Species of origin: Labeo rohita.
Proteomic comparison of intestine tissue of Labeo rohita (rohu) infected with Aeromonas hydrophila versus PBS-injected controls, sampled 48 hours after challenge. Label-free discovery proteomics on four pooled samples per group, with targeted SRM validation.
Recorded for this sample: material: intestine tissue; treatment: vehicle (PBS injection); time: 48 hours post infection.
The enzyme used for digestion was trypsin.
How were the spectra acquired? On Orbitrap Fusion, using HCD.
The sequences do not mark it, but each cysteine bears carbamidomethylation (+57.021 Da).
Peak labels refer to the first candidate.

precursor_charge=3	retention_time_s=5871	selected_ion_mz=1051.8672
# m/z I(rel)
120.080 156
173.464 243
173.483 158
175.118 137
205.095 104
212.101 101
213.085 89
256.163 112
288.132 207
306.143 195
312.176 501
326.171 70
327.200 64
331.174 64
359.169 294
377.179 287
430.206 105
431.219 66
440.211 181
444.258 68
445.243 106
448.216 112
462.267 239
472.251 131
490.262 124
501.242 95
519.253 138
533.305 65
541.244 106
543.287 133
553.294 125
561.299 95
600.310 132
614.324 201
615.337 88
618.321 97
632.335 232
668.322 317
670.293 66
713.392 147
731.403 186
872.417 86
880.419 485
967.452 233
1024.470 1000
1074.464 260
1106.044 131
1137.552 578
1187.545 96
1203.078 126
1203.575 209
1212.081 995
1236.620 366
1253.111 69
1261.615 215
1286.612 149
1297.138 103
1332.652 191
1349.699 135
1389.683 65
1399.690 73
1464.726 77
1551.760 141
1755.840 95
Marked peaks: {"y1 +R": 175.118, "y2 +H": 312.176, "y4 +ND": 541.244, "y7 +PLE": 880.419, "y8 +S": 967.452, "y9 +G": 1024.470, "y10 +I": 1137.552, "y11 +V": 1236.620, "y12 +I": 1349.699, "y13 +D": 1464.726, "y14 +S": 1551.760, "y16 +GF": 1755.840, "y20++": 1106.044, "y22++ +PD": 1212.081, "y23++ +V": 1261.615, "y24++ +A": 1297.138, "y25++ +A": 1332.652, "b2 +FG": 205.095, "b3 +T": 306.143, "b4 +A": 377.179, "b5 +I": 490.262, "b6 +A": 561.299, "b7 +A": 632.335, "b8 +V": 731.403, "y22-H2O++": 1203.078, "y22-NH3++": 1203.575, "y23-NH3++": 1253.111, "b3-H2O": 288.132, "b4-H2O": 359.169, "b5-H2O": 472.251, "b6-H2O": 543.287, "b7-H2O": 614.324, "b8-H2O": 713.392, "a5": 462.267, "a6": 533.305, "PD internal": 213.085, "AIA internal": 256.163, "PDL internal": 326.171, "AIAA internal": 327.200, "PDLN internal": 440.211, "PDLNL internal": 553.294, "PDLNLD internal": 668.322, "immonium F": 120.080}
Likeliest peptide: FGTAIAAVPDLNLDGFSDIVIGSPLENDHR - confident
PTMs: none; Formula: C140H217N37O46; Precursor error: +0.6 ppm; Explained intensity: 80%; Cleavages seen: 20 of 29; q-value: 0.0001